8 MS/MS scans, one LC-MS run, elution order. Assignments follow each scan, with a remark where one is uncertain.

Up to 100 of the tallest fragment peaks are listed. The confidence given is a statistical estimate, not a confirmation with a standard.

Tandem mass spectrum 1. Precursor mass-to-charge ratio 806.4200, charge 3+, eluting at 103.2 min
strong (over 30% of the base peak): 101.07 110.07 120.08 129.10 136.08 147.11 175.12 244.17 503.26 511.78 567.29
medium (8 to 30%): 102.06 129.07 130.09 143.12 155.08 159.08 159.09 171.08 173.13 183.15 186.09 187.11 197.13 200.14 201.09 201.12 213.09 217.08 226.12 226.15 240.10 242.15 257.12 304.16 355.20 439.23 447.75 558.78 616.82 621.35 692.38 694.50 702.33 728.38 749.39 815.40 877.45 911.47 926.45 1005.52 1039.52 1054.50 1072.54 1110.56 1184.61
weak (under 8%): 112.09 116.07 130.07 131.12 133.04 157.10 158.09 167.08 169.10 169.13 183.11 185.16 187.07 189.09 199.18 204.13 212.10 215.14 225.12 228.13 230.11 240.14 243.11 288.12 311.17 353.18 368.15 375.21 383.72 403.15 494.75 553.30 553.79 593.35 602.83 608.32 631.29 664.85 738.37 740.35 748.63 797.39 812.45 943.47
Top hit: HDRLVAGQQQVLQQLAEEEPK picked at isotope +1
Confidence in the match: 70%
Competing matches: HDRLVAGQQQVLQ[+0.9840]QLAEEEPK (20%)
Assignments for the leading candidate:
| m/z | ion |
|---|---|
| 101.07 | immonium Q |
| 102.06 | immonium E |
| 110.07 | immonium H |
| 112.09 | immonium R-NH3 |
| 129.10 | y1-H2O |
| 130.09 | y1-NH3 |
| 147.11 | y1 |
| 187.11 | y3^2 |
| 226.15 | y2-H2O |
| 228.13 | int. VAG |
| 243.11 | y4-NH3^2 |
| 244.17 | y2 |
| 257.12 | int. AGQ |
| 311.17 | b5^2 |
| 355.20 | y3-H2O |
| 375.21 | b7^2 |
| 439.23 | b8^2 |
| 494.75 | b9-NH3^2 |
| 503.26 | b9^2 |
| 558.78 | b10-NH3^2 |
| 567.29 | b10^2 |
| 593.35 | a5 |
| 608.32 | b11-NH3^2 |
| 616.82 | b11^2 |
| 621.35 | b5 |
| 631.29 | y5 |
| 664.85 | b12-NH3^2 |
| 692.38 | b6 |
| 702.33 | y6 |
| 728.38 | b13-H2O^2 |
| 749.39 | b7 |
| 797.39 | y7-H2O |
| 815.40 | y7 |
| 877.45 | b8 |
| 926.45 | y8-NH3 |
| 943.47 | y8 |
| 1005.52 | b9 |
| 1054.50 | y9-NH3 |
| 1184.61 | y10 |

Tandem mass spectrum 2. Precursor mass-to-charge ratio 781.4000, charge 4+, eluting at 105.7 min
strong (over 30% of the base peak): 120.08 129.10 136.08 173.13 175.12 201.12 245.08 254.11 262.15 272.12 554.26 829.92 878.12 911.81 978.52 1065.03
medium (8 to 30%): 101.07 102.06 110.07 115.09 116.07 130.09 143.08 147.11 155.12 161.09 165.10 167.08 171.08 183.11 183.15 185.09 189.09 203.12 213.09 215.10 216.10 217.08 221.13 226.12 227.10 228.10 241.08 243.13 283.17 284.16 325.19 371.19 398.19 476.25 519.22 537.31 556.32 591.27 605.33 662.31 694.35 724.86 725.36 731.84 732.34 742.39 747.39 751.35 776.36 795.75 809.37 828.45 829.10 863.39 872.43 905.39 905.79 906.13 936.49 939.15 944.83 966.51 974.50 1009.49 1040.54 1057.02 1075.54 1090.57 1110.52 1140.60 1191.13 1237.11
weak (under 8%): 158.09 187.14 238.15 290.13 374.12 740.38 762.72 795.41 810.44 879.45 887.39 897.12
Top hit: STTVTFTVRPGTSQPITLQSRPPDYESR picked at isotope +1
Confidence in the match: 80%
Competing matches: STTVTFTVRPGTSQ[+0.9840]PITLQSRPPDYESR (10%)
Assignments for the leading candidate:
| m/z | ion |
|---|---|
| 101.07 | immonium Q |
| 102.06 | immonium E |
| 120.08 | immonium F |
| 136.08 | immonium Y |
| 158.09 | y1-NH3 |
| 161.09 | a2 |
| 171.08 | b2-H2O |
| 173.13 | int. TV-CO |
| 175.12 | y1 |
| 183.11 | int. TV-H2O |
| 185.09 | int. PD-CO |
| 189.09 | b2 |
| 201.12 | int. TV |
| 213.09 | int. PD |
| 216.10 | int. SQ |
| 217.08 | int. ES |
| 226.12 | int. QP |
| 262.15 | y2 |
| 272.12 | b3-H2O |
| 290.13 | b3 |
| 371.19 | b4-H2O |
| 554.26 | y4 |
| 724.86 | y12^2 |
| 795.41 | y21^3 |
| 795.75 | y21^3 13C |
| 828.45 | b16-H2O^2 |
| 829.10 | y22^3 |
| 829.92 | y14^2 |
| 863.39 | y7 |
| 878.12 | y23^3 |
| 879.45 | b17-NH3^2 |
| 911.81 | y24^3 |
| 944.83 | y25^3 |
| 978.52 | y26^3 |
| 1065.03 | y19^2 |
| 1090.57 | b10 |

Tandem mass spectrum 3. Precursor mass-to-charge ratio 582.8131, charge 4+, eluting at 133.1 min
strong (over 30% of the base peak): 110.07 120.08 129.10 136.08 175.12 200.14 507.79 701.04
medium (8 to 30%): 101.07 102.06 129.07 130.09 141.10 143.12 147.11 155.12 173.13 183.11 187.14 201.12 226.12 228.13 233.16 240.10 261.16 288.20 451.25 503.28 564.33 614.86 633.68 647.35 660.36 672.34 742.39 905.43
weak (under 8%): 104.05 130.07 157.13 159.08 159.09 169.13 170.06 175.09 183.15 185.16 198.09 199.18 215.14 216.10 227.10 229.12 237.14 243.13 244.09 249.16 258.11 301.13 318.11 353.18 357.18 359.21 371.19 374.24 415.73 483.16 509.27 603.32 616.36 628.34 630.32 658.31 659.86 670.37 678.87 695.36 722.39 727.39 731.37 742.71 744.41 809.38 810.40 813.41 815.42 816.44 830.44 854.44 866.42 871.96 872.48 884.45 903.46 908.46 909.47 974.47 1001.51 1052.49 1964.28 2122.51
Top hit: NLSDRLGESQTLLAAAVERER
Confidence in the match: 99%
Error: +1.7 ppm
Intensity explained: 31%
Assignments:
| m/z | ion |
|---|---|
| 101.07 | immonium Q |
| 102.06 | immonium E |
| 175.12 | y1 |
| 200.14 | a2 |
| 228.13 | b2 |
| 371.19 | int. AAVE |
| 415.73 | y7^2 |
| 451.25 | y8^2 |
| 507.79 | y9^2 |
| 564.33 | y10^2 |
| 614.86 | y11^2 |
| 633.68 | y17^3 |
| 670.37 | y5-H2O |
| 678.87 | y12^2 |
| 701.04 | y19^3 |
| 722.39 | y13^2 |
| 742.39 | y6-NH3 |
| 813.41 | y7-NH3 |
| 815.42 | y15^2 |
| 830.44 | y7 |
| 871.96 | y16^2 |
| 884.45 | y8-NH3 |

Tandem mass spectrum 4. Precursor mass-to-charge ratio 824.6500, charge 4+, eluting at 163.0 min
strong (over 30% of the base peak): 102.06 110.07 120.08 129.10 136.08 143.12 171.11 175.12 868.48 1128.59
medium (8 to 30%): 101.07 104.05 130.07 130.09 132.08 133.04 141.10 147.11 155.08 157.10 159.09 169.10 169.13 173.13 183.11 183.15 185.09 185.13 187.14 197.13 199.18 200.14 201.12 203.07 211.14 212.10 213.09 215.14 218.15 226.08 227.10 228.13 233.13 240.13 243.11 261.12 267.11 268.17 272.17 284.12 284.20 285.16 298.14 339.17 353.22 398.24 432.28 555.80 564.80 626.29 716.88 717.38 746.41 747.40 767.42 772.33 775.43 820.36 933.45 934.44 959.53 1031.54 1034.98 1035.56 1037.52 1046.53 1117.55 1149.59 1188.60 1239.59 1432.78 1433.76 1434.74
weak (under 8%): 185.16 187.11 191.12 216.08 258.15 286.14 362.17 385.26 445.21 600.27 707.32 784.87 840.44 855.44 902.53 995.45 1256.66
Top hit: LGLNQC[+57.0215]MSGIIN[+0.9840]HEAYHEVPYTTSFTLAK
Confidence in the match: 50%
Competing matches: LGLNQ[+0.9840]C[+57.0215]MSGIINHEAYHEVPYTTSFTLAK (30%); LGLNQC[+57.0215]MSGIINHEAYHEVPYTTSFTLAK picked at isotope +1 (5%)
Assignments for the leading candidate:
| m/z | ion |
|---|---|
| 101.07 | immonium Q |
| 102.06 | immonium E |
| 104.05 | immonium M |
| 110.07 | immonium H |
| 120.08 | immonium F |
| 129.10 | y1-H2O |
| 130.09 | y1-NH3 |
| 133.04 | immonium C(cam) |
| 136.08 | immonium Y |
| 143.12 | a2 |
| 147.11 | y1 |
| 171.11 | b2 |
| 200.14 | y2-H2O |
| 201.12 | y2-NH3 |
| 218.15 | y2 |
| 240.13 | int. SGI-H2O |
| 258.15 | int. SGI |
| 284.20 | b3 |
| 285.16 | int. GLN |
| 362.17 | int. PYT |
| 398.24 | b4 |
| 432.28 | y4 |
| 555.80 | y10-H2O^2 |
| 564.80 | y10^2 |
| 784.87 | b14^2 |
| 855.44 | y15-H2O^2 |
| 868.48 | y8 |
| 1031.54 | y9 |
| 1128.59 | y10 |

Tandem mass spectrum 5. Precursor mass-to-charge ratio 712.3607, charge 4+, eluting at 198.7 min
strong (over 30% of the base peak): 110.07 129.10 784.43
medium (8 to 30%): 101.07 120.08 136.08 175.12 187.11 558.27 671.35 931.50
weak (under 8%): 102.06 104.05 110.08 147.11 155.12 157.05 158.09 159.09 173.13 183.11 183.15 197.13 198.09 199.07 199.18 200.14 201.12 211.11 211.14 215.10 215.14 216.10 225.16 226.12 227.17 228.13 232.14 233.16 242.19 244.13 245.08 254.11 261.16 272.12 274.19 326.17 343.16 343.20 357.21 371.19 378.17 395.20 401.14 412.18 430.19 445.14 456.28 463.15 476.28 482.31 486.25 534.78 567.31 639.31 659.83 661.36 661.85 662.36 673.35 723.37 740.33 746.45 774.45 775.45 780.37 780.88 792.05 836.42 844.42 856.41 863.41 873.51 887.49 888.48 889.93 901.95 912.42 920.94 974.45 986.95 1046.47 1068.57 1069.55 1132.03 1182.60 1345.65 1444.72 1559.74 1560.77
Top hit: LKDVQSMDELKDVYNHFLLYYGR
Confidence in the match: 99%
Error: +1.0 ppm
Intensity explained: 61%
Assignments:
| m/z | ion |
|---|---|
| 101.07 | immonium Q |
| 102.06 | immonium E |
| 104.05 | immonium M |
| 110.07 | immonium H |
| 120.08 | immonium F |
| 136.08 | immonium Y |
| 158.09 | y1-NH3 |
| 175.12 | y1 |
| 187.11 | int. DV-CO |
| 198.09 | int. QS-H2O |
| 199.18 | int. LL-CO |
| 200.14 | int. VQ-CO |
| 215.10 | int. DV |
| 216.10 | int. QS |
| 225.16 | b2-NH3 |
| 227.17 | int. LL |
| 228.13 | int. VQ |
| 232.14 | y2 |
| 233.16 | int. FL-CO |
| 242.19 | b2 |
| 244.13 | int. KD |
| 245.08 | int. DE |
| 261.16 | int. FL |
| 343.20 | int. KDV |
| 357.21 | b3 |
| 378.17 | y3-NH3 |
| 395.20 | y3 |
| 430.19 | int. DVQS |
| 456.28 | b4 |
| 463.15 | int. SMDE |
| 486.25 | int. DELK |
| 534.78 | y8^2 |
| 558.27 | y4 |
| 567.31 | b5-NH3 |
| 639.31 | b16^3 |
| 671.35 | y5 |
| 673.35 | y10^2 |
| 780.37 | y12^2 |
| 780.88 | y12^2 13C |
| 784.43 | y6 |
| 844.42 | y13^2 |
| 889.93 | b15^2 |
| 931.50 | y7 |
| 1046.47 | b9 |
| 1068.57 | y8 |
| 1132.03 | y18^2 |
| 1182.60 | y9 |
| 1345.65 | y10 |
| 1444.72 | y11 |
| 1559.74 | y12 |

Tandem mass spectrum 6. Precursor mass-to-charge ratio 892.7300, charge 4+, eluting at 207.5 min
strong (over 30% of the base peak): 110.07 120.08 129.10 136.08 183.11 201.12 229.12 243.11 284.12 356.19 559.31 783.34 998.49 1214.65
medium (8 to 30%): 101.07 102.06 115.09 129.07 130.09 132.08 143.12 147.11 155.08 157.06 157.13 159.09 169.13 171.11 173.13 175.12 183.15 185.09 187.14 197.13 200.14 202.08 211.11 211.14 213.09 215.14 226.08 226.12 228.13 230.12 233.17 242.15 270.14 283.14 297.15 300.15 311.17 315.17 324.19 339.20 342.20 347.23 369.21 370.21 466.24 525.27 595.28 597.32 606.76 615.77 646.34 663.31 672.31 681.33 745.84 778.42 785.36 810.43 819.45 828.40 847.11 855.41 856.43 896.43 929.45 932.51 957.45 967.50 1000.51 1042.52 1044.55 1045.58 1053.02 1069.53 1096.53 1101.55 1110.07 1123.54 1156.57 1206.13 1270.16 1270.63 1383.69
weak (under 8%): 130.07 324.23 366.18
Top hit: EVLSNINQLQPLIATHADLLLNSASQHSPDSLK picked at isotope +1
Confidence in the match: 85%
Intensity explained: 37%
Assignments:
| m/z | ion |
|---|---|
| 101.07 | immonium Q |
| 102.06 | a1 |
| 110.07 | immonium H |
| 129.10 | y1-H2O |
| 130.09 | y1-NH3 |
| 147.11 | y1 |
| 201.12 | a2 |
| 211.11 | b2-H2O |
| 229.12 | b2 |
| 297.15 | int. LSN-H2O |
| 300.15 | int. ADL |
| 315.17 | int. LSN |
| 324.19 | b3-H2O |
| 324.23 | int. PLI |
| 339.20 | int. LQP |
| 342.20 | b3 |
| 347.23 | y3 |
| 356.19 | int. INQ |
| 370.21 | int. QLQ |
| 525.27 | b5-H2O |
| 559.31 | y5 |
| 646.34 | y6 |
| 998.49 | y9 |
| 1069.53 | y10 |
| 1156.57 | y11 |
| 1206.13 | y23-NH3^2 |
| 1214.65 | y23^2 |
| 1270.16 | y24-NH3^2 |
| 1383.69 | y13 |

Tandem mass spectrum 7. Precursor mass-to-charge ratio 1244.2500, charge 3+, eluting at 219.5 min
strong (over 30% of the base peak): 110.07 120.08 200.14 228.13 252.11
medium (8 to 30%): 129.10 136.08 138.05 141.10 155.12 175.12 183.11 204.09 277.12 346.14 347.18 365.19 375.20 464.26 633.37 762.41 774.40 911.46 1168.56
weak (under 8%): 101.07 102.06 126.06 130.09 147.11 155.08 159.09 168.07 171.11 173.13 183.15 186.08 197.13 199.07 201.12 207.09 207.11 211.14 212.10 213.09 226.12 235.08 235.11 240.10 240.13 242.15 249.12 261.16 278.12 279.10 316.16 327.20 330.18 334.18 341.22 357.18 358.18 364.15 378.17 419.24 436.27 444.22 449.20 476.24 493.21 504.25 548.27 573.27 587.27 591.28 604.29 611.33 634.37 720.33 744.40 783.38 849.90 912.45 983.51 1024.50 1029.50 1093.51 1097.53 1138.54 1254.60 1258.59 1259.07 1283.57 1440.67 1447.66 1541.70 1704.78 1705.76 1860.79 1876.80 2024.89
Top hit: NIFESFVDYVAVEQLDGDNKYDAGEHGLQEAEK picked at isotope +1
Confidence in the match: 70%
Competing matches: NIFESFVDYVAVEQLDGDN[+0.9840]KYDAGEHGLQEAEK (10%); NIFESFVDYVAVEQ[+0.9840]LDGDNKYDAGEHGLQEAEK (5%)
Assignments for the leading candidate:
| m/z | ion |
|---|---|
| 101.07 | immonium Q |
| 102.06 | immonium E |
| 110.07 | immonium H |
| 120.08 | immonium F |
| 129.10 | y1-H2O |
| 130.09 | y1-NH3 |
| 136.08 | immonium Y |
| 147.11 | y1 |
| 200.14 | a2 |
| 228.13 | b2 |
| 316.16 | int. SFV-H2O |
| 334.18 | int. SFV |
| 346.14 | int. FES-H2O |
| 358.18 | b3-NH3 |
| 364.15 | int. FES |
| 375.20 | b3 |
| 378.17 | int. VDY |
| 449.20 | int. SFVD |
| 476.24 | y4 |
| 504.25 | b4 |
| 573.27 | b5-H2O |
| 587.27 | y5-NH3 |
| 591.28 | b5 |
| 604.29 | y5 |
| 720.33 | b6-H2O |
| 774.40 | y7 |
| 911.46 | y8 |
| 1097.53 | y10 |
| 1168.56 | y11 |
| 1258.59 | y23^2 |
| 1283.57 | y12 |
| 2024.89 | b18-NH3 |

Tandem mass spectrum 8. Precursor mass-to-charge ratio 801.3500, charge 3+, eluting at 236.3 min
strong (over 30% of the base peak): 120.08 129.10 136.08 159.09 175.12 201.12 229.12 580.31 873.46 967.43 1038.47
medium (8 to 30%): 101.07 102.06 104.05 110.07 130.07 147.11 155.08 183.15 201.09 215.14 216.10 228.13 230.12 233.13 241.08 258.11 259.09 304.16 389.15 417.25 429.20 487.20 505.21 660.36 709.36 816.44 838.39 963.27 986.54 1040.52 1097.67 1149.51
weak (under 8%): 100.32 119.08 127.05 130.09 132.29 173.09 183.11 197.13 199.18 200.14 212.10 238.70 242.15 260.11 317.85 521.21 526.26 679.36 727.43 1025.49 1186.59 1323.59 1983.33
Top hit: DLAEMQEWMTQAEEEYLER picked at isotope +1
Confidence in the match: 90%
Intensity explained: 58%
Assignments:
| m/z | ion |
|---|---|
| 101.07 | immonium Q |
| 102.06 | immonium E |
| 104.05 | immonium M |
| 136.08 | immonium Y |
| 159.09 | immonium W |
| 173.09 | int. AE-CO |
| 175.12 | y1 |
| 201.09 | int. AE |
| 201.12 | a2 |
| 212.10 | int. TQ-H2O |
| 229.12 | b2 |
| 230.12 | int. TQ |
| 241.08 | int. EE-H2O |
| 258.11 | int. QE |
| 259.09 | int. EE |
| 260.11 | int. MQ |
| 304.16 | y2 |
| 389.15 | int. EMQ |
| 417.25 | y3 |
| 429.20 | b4 |
| 580.31 | y4 |
| 709.36 | y5 |
| 838.39 | y6 |
| 967.43 | y7 |
| 1038.47 | y8 |
| 1149.51 | y9-NH3 |

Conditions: Sample from Homo sapiens. Sample details: strain: ZR-75-1; material: cultured breast cancer cells; health: breast carcinoma cell line; method: label-free LC-MS/MS, Q Exactive. Proteins were cut into peptides with trypsin. Fragmentation | HCD.